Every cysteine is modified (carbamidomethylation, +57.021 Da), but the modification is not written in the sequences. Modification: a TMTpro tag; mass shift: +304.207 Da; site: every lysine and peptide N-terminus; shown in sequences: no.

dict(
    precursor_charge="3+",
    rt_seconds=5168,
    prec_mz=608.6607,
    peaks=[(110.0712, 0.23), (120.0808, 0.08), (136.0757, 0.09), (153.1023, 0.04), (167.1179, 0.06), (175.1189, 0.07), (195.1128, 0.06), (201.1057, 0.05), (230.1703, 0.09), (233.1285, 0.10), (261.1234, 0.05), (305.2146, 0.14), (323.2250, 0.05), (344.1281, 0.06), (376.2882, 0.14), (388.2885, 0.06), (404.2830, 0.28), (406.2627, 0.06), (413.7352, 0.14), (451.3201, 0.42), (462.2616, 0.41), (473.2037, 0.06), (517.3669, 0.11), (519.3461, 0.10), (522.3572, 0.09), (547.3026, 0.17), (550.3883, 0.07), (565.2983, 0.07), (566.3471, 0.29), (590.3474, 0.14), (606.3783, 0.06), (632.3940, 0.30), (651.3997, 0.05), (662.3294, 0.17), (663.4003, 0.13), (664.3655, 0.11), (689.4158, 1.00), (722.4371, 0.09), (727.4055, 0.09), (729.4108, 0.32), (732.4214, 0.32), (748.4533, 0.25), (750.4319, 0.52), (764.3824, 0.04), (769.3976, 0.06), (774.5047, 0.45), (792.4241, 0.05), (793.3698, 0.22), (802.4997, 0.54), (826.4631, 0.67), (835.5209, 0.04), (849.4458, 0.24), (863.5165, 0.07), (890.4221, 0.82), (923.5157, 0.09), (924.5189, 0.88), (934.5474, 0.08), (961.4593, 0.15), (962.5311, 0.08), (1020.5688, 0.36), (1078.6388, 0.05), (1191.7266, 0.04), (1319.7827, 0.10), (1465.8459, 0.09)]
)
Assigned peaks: 175.1189 (y1), 547.3026 (y4), 662.3294 (y5), 793.3698 (y6), 890.4221 (y7), 961.4593 (y8), 406.2627 (b1), 519.3461 (b2), 606.3783 (b3), 663.4003 (b4), 750.4319 (b5), 863.5165 (b6), 934.5474 (b7), 732.4214 (b5-18), 722.4371 (a5), 835.5209 (a6), 344.1281 (PMD internal), 305.2146 (cleaved tag)
Leading candidate: TLSGSIAPMDVCIR
Confidence in the match: 0.99
Mods: only the fixed ones | Chemical formula: C71[13C]7H135N19[15N]2O24S2 | Calculated mass: 1822.9606 Da | Error: -0.2 ppm | Matched intensity: 27% | Backbone bonds with an ion: 11 of 13 | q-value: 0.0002 | From protein: N-acetylglucosamine-6-phosphate deacetylase (Amdhd2, Q5BJY6) | Position in protein: 327-340 | Organism: Rattus norvegicus | Stretches of unproven order: V11-I13

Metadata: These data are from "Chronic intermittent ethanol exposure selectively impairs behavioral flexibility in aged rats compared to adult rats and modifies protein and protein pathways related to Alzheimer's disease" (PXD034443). Origin (species): Rattus norvegicus. Digest: trypsin. The peptides were measured on Q Exactive HF.